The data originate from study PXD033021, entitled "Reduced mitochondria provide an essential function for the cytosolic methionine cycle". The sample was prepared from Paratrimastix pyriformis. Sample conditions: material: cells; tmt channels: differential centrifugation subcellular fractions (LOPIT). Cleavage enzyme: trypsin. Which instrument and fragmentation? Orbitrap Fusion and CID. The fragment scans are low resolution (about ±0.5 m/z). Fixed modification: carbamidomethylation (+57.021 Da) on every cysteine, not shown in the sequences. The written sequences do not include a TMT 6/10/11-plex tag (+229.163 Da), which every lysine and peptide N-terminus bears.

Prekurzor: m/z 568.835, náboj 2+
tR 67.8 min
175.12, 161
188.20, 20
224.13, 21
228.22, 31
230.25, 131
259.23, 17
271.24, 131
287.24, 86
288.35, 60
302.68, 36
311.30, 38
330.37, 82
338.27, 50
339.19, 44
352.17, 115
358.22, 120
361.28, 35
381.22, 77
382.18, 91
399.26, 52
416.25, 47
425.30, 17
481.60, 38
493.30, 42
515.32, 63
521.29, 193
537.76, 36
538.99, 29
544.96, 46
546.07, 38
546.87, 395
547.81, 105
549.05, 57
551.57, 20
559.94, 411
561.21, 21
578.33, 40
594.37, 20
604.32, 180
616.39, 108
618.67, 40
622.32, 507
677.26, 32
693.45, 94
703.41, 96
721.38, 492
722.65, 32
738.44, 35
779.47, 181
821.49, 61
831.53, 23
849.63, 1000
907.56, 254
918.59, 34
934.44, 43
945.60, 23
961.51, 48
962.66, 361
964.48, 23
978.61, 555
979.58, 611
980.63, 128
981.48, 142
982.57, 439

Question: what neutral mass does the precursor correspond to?
Neutral mass: 1135.655 Da; formula: (m/z − 1.00728) × 2.

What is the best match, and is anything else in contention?
GAYTVQLR
Est. probability: 0.99

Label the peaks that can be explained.
175.12 [y1], 259.23 [a1], 271.24 [y2-NH3], 287.24 [b1], 330.37 [a2], 358.22 [b2], 399.26 [y3-NH3], 416.25 [y3], 493.30 [a3], 515.32 [y4], 521.29 [b3], 559.94 [precursor-H2O^2], 594.37 [a4], 604.32 [b4-H2O], 616.39 [y5], 622.32 [b4], 693.45 [a5], 703.41 [b5-H2O], 721.38 [b5], 779.47 [y6], 821.49 [a6], 831.53 [b6-H2O], 849.63 [b6], 945.60 [b7-NH3], 962.66 [b7]